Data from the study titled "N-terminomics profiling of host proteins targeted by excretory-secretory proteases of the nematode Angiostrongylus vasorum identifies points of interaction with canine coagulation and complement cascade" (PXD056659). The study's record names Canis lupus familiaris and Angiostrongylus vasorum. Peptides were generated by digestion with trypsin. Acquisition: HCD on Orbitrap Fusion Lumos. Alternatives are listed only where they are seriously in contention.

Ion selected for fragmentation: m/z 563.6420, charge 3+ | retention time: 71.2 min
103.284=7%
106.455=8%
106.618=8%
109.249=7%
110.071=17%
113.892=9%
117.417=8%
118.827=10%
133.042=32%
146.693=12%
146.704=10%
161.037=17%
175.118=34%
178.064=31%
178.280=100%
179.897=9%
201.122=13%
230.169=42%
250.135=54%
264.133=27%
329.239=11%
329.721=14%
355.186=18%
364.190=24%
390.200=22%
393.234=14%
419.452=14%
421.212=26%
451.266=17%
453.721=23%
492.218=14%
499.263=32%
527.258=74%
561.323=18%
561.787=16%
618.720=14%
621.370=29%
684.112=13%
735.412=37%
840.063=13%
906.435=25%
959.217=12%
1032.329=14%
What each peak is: imm. H (110.071), imm. C(cam) (133.042), y1 (175.118), cleaved tag (230.169), b2^2+ (264.133), b4-H2O^2+ (355.186), b4^2+ (364.190), b1 (390.200), b5^2+ (421.212), y3 (451.266), a2 (499.263), b2 (527.258), y5 (621.370), y6 (735.412)
Likeliest peptide: (tmt)-C(cam)HLSNLNGLYLR
Reliability: 99%
Modifications: a TMT 6/10/11-plex tag on the N-terminus and carbamidomethylation on C1; Formula: C71[13C]4H122N21[15N]O20S; Calculated monoisotopic mass: 1687.9031 Da; Precursor error: +0.6 ppm; Explained intensity: 45%; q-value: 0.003; Source protein: Ficolin 2 (FCN2, A0A8C0PRX5); Protein positions: 279-290